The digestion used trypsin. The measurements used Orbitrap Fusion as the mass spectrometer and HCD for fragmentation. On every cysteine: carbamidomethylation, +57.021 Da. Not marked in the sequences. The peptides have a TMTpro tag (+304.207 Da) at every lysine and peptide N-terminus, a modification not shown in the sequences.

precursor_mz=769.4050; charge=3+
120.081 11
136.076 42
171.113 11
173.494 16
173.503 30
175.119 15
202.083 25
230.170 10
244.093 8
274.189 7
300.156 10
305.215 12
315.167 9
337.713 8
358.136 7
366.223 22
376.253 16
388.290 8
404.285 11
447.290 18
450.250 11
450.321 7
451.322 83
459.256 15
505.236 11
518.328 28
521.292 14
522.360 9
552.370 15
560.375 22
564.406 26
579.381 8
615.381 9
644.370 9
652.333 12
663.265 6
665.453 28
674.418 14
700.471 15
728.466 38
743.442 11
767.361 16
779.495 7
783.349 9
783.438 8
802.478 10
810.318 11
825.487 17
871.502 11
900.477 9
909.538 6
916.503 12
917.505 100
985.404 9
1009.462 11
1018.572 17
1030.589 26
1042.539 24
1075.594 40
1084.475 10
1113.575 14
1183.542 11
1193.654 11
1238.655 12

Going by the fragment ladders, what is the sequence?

The precursor's neutral mass is 2305.193 Da, given m/z 769.4050 and charge 3+.

Here is the y series, read from the C-terminus and starting from water plus a proton (19.018):
y1 451.322: +432.304 = K(+304.21)
y2 564.406: +113.084 = L/I
y3 665.453: +101.047 = T
y4 825.487: +160.034 = C(+57.02)
y6 1042.539: +217.052 = possibly C(+57.02) + G
y7 1113.575: +71.036 = A
Difference between MH+ and the last y ion: 1192.63 = an open gap

b ladder, read from the N-terminal end, beginning with a proton (1.007):
b1 376.253: +375.246 = A with the terminal +304.21
b2 447.290: +71.037 = A
b3 560.375: +113.085 = L/I
b4 674.418: +114.043 = N
b ion 802.478: +128.060 = possibly Q, or A + G
b ion 917.505: +115.027 = D
b ion 1030.589: +113.084 = L/I
b ion 1193.654: +163.065 = Y

What the steps support is AALN<128.060>DLYA<217.052>CTLK; they leave the rest open. Read L as L or I.

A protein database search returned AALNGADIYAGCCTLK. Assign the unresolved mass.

The gap of 128.060 is GA, calculated 128.059.
The gap of 217.052 is GC(+57.02), calculated 217.052.
The whole peptide comes to 2305.206 Da, against 2305.193 measured.

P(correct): 90%
What each peak is: 451.322 y1; 564.406 y2; 665.453 y3; 825.487 y4; 1042.539 y6; 1113.575 y7; 376.253 b1; 447.290 b2; 560.375 b3; 674.418 b4; 802.478 b6; 917.505 b7; 1030.589 b8; 1193.654 b9; 900.477 b7-NH3; 244.093 int GAD; 300.156 int ADI; 358.136 int NGAD; 136.076 imm. Y; 305.215 cleaved tag